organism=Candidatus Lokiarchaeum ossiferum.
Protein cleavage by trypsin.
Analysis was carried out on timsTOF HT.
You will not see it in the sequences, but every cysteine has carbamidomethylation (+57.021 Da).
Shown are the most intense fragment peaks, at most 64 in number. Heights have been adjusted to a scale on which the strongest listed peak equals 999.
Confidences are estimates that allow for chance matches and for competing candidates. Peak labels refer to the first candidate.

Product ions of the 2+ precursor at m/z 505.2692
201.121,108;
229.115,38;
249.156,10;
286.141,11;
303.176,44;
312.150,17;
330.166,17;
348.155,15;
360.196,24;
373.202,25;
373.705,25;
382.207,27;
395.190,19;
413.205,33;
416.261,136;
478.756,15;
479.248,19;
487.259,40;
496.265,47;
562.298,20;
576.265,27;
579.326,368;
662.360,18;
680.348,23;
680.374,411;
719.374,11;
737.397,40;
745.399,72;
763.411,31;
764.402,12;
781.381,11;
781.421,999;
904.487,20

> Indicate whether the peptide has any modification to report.
No, none to report.

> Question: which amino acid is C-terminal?
Arginine (R)

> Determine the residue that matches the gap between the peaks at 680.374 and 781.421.
Measured gap 101.047 versus residue mass 101.048: a match to threonine (T).

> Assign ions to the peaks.
a2 201.121
b2 229.115
y2 303.176
b3 330.166
y6-H2O 2+ 382.207
b4-H2O 413.205
y3 416.261
internal ITTY 479.248
parent-H2O 2+ 496.265
y4-NH3 562.298
b5-H2O 576.265
y4 579.326
y5-H2O 662.360
y5 680.374
y6-H2O 763.411
y6-NH3 764.402
y6 781.421

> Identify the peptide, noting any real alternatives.
- DITTYLQR (0.99)